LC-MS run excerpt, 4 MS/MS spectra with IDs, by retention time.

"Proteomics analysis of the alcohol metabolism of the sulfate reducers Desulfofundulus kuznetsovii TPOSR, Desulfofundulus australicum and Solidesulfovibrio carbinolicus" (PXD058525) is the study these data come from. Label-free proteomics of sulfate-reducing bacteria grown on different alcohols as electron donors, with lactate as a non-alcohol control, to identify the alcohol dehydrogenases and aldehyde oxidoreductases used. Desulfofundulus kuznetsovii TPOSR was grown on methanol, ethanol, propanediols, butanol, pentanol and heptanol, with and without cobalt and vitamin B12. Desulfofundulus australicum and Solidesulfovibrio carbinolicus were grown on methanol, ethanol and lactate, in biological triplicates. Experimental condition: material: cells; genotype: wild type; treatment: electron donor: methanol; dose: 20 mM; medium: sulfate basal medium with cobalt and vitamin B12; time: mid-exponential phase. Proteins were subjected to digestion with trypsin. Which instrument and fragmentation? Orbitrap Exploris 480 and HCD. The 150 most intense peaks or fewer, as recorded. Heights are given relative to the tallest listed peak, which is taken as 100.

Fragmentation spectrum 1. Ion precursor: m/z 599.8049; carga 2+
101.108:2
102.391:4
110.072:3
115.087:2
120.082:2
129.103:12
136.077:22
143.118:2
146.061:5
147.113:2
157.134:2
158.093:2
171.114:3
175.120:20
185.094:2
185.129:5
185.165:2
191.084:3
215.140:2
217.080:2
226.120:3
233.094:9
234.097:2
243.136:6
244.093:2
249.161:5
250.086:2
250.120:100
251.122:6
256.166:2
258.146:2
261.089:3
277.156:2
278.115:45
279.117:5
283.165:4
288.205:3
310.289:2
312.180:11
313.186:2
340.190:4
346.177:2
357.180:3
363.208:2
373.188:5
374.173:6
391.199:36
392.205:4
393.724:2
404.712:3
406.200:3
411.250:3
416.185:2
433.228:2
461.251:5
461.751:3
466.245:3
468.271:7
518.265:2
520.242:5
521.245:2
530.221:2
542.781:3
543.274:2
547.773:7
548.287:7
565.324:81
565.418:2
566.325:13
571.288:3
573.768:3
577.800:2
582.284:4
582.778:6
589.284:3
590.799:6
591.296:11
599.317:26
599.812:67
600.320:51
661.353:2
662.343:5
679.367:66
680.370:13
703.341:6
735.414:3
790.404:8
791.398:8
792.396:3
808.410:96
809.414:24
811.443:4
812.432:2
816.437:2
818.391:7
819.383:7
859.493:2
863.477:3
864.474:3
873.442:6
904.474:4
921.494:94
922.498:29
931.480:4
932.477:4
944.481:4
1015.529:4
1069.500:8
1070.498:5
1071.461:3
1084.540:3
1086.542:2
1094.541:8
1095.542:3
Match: NYLENPGVHR
Reliability: high
Chemical formula: C52H79N17O16
Theoretical neutral mass: 1197.5891 Da
Cleavages seen: 9 of 9
Peak assignments:
| m/z | ion |
|---|---|
| 110.072 | imm H |
| 136.077 | imm Y |
| 158.093 | y1-NH3 |
| 175.120 | y1 |
| 215.140 | int(LE-CO) |
| 243.136 | int(LE) |
| 244.093 | int(EN) |
| 249.161 | int(YL-CO) |
| 250.120 | a2 |
| 251.122 | a2+i |
| 261.089 | b2-NH3 |
| 277.156 | int(YL) |
| 278.115 | b2 |
| 279.117 | b2+i |
| 283.165 | y5²⁺ |
| 312.180 | y2 |
| 313.186 | y2+i |
| 340.190 | y6²⁺ |
| 357.180 | int(LEN) |
| 363.208 | a3 |
| 373.188 | b3-H2O |
| 374.173 | b3-NH3 |
| 391.199 | b3 |
| 392.205 | b3+i |
| 404.712 | y7²⁺ |
| 406.200 | int(YLE) |
| 411.250 | y3 |
| 461.251 | y8²⁺ |
| 461.751 | y8²⁺+i |
| 468.271 | y4 |
| 520.242 | b4 |
| 521.245 | b4+i |
| 542.781 | y9²⁺ |
| 565.324 | y5 |
| 566.325 | y5+i |
| 590.799 | p-H2O²⁺ |
| 591.296 | p-NH3²⁺ |
| 662.343 | y6-NH3 |
| 679.367 | y6 |
| 680.370 | y6+i |
| 790.404 | y7-H2O |
| 808.410 | y7 |
| 809.414 | y7+i |
| 904.474 | y8-NH3 |
| 921.494 | y8 |
| 922.498 | y8+i |
Likely co-fragmented peptide: LAAAGLNAGNAEK (2+, m/z 600.32): y1 147.113, b2 185.129, b3 256.166, y7 703.341, y9 873.442, y10 944.481, y11 1015.529

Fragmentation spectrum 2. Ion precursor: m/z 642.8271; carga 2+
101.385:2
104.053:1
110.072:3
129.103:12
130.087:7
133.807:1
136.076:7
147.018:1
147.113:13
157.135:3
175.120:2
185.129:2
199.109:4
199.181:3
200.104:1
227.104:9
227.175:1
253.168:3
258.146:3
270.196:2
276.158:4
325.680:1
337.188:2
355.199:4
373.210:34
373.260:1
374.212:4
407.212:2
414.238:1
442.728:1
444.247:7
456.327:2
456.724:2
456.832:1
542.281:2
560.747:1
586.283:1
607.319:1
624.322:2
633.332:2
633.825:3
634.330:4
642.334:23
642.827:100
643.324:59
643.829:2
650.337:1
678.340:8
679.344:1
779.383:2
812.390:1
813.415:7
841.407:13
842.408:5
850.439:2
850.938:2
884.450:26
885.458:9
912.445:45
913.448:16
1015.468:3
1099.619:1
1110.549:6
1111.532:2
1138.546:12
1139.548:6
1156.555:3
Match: IRGMGYYAPEK
Reliability: high
Chemical formula: C58H89N15O16S
Theoretical neutral mass: 1283.6332 Da
Cleavages seen: 8 of 10
Peak assignments:
| m/z | ion |
|---|---|
| 104.053 | imm M |
| 129.103 | y1-H2O |
| 130.087 | y1-NH3 |
| 136.076 | imm Y |
| 147.113 | y1 |
| 199.109 | int(PE-CO) |
| 227.104 | int(PE) |
| 253.168 | b2-NH3 |
| 258.146 | b5²⁺ |
| 270.196 | b2 |
| 276.158 | y2 |
| 355.199 | y3-H2O |
| 373.210 | y3 |
| 374.212 | y3+i |
| 444.247 | y4 |
| 456.724 | b8²⁺ |
| 586.283 | y10²⁺ |
| 607.319 | y5 |
| 633.825 | p-H2O²⁺ |
| 634.330 | p-H2O²⁺+i |
| 642.827 | p²⁺ |
| 643.324 | p²⁺+i |
| 643.829 | p²⁺+2i |
| 678.340 | b6 |
| 679.344 | b6+i |
| 813.415 | a7 |
| 841.407 | b7 |
| 842.408 | b7+i |
| 884.450 | a8 |
| 885.458 | a8+i |
| 912.445 | b8 |
| 913.448 | b8+i |
| 1015.468 | y9 |
| 1110.549 | a10 |
| 1138.546 | b10 |
| 1139.548 | b10+i |

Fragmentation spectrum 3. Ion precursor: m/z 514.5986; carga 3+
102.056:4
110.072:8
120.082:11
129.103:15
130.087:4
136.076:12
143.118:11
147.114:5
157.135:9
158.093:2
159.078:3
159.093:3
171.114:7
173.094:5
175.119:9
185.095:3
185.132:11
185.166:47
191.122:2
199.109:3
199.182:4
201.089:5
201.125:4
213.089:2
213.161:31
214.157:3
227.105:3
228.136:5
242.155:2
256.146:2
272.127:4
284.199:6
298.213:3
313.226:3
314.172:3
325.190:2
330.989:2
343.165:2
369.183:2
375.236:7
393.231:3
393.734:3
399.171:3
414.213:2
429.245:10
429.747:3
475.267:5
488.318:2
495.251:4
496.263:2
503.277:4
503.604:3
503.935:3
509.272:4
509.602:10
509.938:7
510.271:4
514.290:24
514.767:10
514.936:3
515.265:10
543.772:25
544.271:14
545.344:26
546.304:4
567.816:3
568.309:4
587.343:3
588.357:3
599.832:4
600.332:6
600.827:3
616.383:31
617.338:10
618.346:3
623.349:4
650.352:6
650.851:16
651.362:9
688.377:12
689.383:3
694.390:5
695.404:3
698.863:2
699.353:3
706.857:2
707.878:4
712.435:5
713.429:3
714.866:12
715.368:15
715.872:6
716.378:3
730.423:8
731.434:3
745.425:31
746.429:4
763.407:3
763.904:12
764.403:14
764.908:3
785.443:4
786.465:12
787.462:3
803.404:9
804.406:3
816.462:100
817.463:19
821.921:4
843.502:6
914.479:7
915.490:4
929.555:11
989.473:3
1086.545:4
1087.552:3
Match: LGGLDPWDGGAAERK
Reliability: fairly high
Chemical formula: C67H104N20O22
Theoretical neutral mass: 1540.7634 Da
Cleavages seen: 7 of 14
Peak assignments:
| m/z | ion |
|---|---|
| 102.056 | imm E |
| 129.103 | y1-H2O |
| 130.087 | y1-NH3 |
| 143.118 | a2 |
| 147.114 | y1 |
| 159.093 | imm W |
| 171.114 | b2 |
| 228.136 | b3 |
| 495.251 | y9²⁺ |
| 543.772 | y10²⁺ |
| 544.271 | y10²⁺+i |
| 688.377 | y7 |
| 689.383 | y7+i |
| 803.404 | y8 |
| 804.406 | y8+i |
| 989.473 | y9 |
| 1086.545 | y10 |
| 1087.552 | y10+i |
Likely co-fragmented peptide: VLAEAGISIR (2+, m/z 514.81): y1 175.119, b2 213.161, b3 284.199, y3 375.236, y5 545.344, y6 616.383, y7 745.425, y8 816.462

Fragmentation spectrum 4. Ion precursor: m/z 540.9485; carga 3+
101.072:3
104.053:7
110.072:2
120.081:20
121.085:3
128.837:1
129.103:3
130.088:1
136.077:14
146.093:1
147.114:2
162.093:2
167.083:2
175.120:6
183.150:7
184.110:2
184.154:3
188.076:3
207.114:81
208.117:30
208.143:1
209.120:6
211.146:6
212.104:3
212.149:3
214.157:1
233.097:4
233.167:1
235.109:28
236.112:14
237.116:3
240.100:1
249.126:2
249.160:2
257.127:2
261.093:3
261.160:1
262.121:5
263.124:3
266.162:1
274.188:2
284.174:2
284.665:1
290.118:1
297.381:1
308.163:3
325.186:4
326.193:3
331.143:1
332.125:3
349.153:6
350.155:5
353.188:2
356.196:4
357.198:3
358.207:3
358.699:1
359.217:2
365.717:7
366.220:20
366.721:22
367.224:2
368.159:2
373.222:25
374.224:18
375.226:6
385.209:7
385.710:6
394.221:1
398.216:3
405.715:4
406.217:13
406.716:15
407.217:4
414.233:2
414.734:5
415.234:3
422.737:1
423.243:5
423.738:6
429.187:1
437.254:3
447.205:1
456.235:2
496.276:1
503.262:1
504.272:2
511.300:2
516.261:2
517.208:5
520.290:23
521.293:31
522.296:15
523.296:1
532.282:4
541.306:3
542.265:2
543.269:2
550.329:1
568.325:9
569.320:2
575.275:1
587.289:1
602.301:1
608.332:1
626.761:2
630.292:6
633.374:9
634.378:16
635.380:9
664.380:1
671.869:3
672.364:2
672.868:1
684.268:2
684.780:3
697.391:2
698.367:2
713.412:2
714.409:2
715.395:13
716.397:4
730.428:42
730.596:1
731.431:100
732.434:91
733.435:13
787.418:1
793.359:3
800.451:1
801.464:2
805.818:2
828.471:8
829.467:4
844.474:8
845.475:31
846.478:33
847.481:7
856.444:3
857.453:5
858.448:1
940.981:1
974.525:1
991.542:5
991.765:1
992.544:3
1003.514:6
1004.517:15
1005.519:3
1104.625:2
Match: MEQQIYLFGLNHK
Reliability: fairly high
Chemical formula: C74H113N19O20S
Theoretical neutral mass: 1619.8130 Da
Cleavages seen: 10 of 12
Peak assignments:
| m/z | ion |
|---|---|
| 101.072 | imm Q |
| 104.053 | imm M |
| 110.072 | imm H |
| 120.081 | imm F |
| 121.085 | imm F+i |
| 129.103 | y1-H2O |
| 130.088 | y1-NH3 |
| 136.077 | imm Y |
| 147.114 | y1 |
| 233.097 | a2 |
| 261.093 | b2 |
| 266.162 | y2-H2O |
| 284.174 | y2 |
| 284.665 | y5²⁺ |
| 358.207 | y6²⁺ |
| 398.216 | y3 |
| 414.734 | y7²⁺ |
| 415.234 | y7²⁺+i |
| 496.276 | y8²⁺ |
| 511.300 | y4 |
| 517.208 | b4 |
| 568.325 | y5 |
| 602.301 | a5 |
| 608.332 | y10-NH3²⁺ |
| 630.292 | b5 |
| 698.367 | y6-NH3 |
| 715.395 | y6 |
| 716.397 | y6+i |
| 793.359 | b6 |
| 828.471 | y7 |
| 829.467 | y7+i |
| 974.525 | y8-NH3 |
| 991.542 | y8 |
| 992.544 | y8+i |
| 1104.625 | y9 |
Likely co-fragmented peptide: SFNPLFPTR (2+, m/z 539.79): y1 175.120, b2 235.109, b3 349.153, y3 373.222, y4 520.290, y5 633.374, y6 730.428, y7 844.474